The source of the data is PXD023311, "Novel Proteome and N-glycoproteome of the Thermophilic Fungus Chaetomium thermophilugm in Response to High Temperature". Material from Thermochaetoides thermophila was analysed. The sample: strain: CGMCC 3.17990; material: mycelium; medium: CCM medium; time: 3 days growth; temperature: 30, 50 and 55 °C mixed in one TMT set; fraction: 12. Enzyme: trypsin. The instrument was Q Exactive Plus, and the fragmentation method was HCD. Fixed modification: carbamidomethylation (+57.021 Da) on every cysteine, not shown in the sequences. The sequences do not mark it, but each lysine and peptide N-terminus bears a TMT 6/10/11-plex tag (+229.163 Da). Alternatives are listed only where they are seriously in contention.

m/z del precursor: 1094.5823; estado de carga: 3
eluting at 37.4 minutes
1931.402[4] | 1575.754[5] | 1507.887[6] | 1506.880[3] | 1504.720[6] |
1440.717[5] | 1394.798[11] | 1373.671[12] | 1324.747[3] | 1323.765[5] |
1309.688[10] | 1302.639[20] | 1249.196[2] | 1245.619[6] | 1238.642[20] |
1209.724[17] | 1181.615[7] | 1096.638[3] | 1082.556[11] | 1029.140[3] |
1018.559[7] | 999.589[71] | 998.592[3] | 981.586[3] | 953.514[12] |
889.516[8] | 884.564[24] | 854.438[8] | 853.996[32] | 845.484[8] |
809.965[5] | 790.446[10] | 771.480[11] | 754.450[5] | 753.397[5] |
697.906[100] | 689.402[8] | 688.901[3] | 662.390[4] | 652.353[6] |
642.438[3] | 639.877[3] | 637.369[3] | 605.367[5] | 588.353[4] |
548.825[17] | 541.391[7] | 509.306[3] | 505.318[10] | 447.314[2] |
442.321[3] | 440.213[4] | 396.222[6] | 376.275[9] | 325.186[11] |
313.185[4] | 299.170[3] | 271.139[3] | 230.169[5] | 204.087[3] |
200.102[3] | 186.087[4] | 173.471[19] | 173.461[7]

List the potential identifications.
VLVTEIDPINALQAAMAGYEVTTM[Oxidation]EK
Conf.: 0.99
Other possibilities: none

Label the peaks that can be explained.
376.275  y1
505.318  y2
652.353  y3
753.397  y4
854.438  y5
953.514  y6
1082.556  y7
1245.619  y8
1302.639  y9
1373.671  y10
1504.720  y11
1575.754  y12
442.321  b2
541.391  b3
642.438  b4
771.480  b5
884.564  b6
999.589  b7
1096.638  b8
1209.724  b9
1323.765  b10
1394.798  b11
1507.887  b12
588.353  y3-CH4SO
689.402  y4-CH4SO
790.446  y5-CH4SO
889.516  y6-CH4SO
1018.559  y7-CH4SO
1181.615  y8-CH4SO
1238.642  y9-CH4SO
1309.688  y10-CH4SO
1440.717  y11-CH4SO
981.586  b7-H2O
186.087  int. NA
200.102  int. QA
271.139  int. QAA
299.170  int. INA
313.185  int. ALQ
325.186  int. PIN
396.222  int. PINA
440.213  int. DPIN
509.306  int. PINAL
637.369  int. PINALQ
230.169  cleaved tag

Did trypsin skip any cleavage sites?
Zero missed sites.

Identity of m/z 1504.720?
m/z 1504.720 corresponds to y11, i.e. the last 11 residues (MAGYEVTTMEK), charge 1+.

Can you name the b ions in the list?
b2, b3, b4, b5, b6, b7, b8, b9, b10, b11 and b12.